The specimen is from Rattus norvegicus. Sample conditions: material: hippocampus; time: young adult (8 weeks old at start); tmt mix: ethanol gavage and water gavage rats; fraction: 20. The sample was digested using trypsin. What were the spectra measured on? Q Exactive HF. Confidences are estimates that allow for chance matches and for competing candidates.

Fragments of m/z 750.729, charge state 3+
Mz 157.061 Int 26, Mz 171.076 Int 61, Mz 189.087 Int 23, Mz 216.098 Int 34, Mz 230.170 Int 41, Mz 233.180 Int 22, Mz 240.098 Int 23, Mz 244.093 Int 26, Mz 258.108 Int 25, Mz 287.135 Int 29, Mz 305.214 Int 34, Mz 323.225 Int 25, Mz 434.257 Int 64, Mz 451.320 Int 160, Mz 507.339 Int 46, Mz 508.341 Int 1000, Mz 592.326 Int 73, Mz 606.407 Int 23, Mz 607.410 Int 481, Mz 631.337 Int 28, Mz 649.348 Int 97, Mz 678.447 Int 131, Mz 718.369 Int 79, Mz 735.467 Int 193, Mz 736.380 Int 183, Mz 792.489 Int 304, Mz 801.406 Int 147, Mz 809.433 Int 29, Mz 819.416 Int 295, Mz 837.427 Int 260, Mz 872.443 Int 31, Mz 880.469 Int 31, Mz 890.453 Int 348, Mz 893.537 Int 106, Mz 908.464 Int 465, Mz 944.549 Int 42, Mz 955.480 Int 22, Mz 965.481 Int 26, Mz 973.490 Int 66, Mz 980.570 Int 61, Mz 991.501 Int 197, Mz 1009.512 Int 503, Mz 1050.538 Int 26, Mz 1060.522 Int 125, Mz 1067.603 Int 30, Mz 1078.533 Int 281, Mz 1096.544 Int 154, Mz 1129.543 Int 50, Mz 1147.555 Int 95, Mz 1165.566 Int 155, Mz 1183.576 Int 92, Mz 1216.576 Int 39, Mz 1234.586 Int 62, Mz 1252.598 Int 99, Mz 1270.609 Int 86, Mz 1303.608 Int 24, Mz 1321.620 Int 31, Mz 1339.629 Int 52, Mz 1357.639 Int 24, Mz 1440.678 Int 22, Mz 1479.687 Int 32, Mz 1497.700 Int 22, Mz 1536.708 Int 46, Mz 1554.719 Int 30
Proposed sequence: (tmtpro)-EGTGSTATSSSSTGGAVGK(tmtpro)
Posterior probability: 0.99
Theoretical neutral mass: 2249.1632 Da; Backbone bonds with an ion: 17 of 18
Explained peaks:
171.076: int(ST-H2O)
189.087: int(ST)
216.098: int(GTG)
287.135: int(TGGA)
305.214: tag ion
434.257: b1
451.320: y1
508.341: y2
592.326: b3
607.410: y3
631.337: b4-H2O
649.348: b4
678.447: y4
718.369: b5-H2O
735.467: y5
736.380: b5
792.489: y6
809.433: a6
819.416: b6-H2O
837.427: b6
880.469: a7
890.453: b7-H2O
893.537: y7
908.464: b7
980.570: y8
991.501: b8-H2O
1009.512: b8
1067.603: y9
1078.533: b9-H2O
1096.544: b9
1165.566: b10-H2O
1183.576: b10
1252.598: b11-H2O
1270.609: b11
1339.629: b12-H2O
1357.639: b12
1440.678: b13-H2O
1497.700: b14-H2O
1554.719: b15-H2O